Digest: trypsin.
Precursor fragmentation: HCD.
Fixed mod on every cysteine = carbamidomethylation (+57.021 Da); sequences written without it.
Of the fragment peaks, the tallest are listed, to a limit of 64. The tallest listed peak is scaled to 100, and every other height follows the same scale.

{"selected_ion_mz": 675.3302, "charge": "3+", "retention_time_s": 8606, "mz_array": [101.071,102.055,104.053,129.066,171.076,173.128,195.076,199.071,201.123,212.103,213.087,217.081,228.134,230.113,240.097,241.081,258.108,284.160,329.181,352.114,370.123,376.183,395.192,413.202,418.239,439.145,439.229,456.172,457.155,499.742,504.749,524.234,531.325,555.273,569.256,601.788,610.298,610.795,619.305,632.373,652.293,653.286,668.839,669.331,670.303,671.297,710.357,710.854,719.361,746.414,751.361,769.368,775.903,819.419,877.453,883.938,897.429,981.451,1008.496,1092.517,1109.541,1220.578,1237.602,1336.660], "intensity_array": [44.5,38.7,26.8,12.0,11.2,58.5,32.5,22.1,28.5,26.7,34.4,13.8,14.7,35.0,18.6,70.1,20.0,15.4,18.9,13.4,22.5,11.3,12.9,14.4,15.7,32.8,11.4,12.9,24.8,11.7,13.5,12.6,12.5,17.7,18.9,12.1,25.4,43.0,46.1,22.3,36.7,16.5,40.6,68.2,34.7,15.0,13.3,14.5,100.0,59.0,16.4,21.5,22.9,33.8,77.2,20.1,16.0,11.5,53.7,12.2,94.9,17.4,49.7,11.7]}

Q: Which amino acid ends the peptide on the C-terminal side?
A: Lysine (K).

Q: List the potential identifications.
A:
  QEESITVQTMMNTLRDK 0.99

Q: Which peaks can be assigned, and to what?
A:
418.239 → y(3) +RDK
531.325 → y(4) +L
632.373 → y(5) +T
746.414 → y(6) +N
877.453 → y(7) +M
439.229 → y(7)²⁺
1008.496 → y(8) +M
504.749 → y(8)²⁺
1109.541 → y(9) +T
555.273 → y(9)²⁺
1237.602 → y(10) +Q
619.305 → y(10)²⁺
1336.660 → y(11) +V
668.839 → y(11)²⁺
719.361 → y(12)²⁺ +T
775.903 → y(13)²⁺ +I
819.419 → y(14)²⁺ +S
883.938 → y(15)²⁺ +E
258.108 → b(2) +QE
1092.517 → y(9)-NH3
1220.578 → y(10)-NH3
610.298 → y(10)-H2O²⁺
610.795 → y(10)-NH3²⁺
710.357 → y(12)-H2O²⁺
710.854 → y(12)-NH3²⁺
240.097 → b(2)-H2O
241.081 → b(2)-NH3
370.123 → b(3)-NH3
456.172 → b(4)-H2O
457.155 → b(4)-NH3
569.256 → b(5)-H2O
670.303 → b(6)-H2O
769.368 → b(7)-H2O
897.429 → b(8)-H2O
101.071 → a(1)
230.113 → a(2)
669.331 → parent-H2O³⁺
173.128 → int SI-CO
199.071 → int ES-H2O
201.123 → int SI
217.081 → int ES
228.134 → int VQ
329.181 → int TVQ
102.055 → immonium E
104.053 → immonium M

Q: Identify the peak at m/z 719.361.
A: For m/z 719.361, the assignment is y(12)²⁺: the last 12 residues (TVQTMMNTLRDK), charge 2+.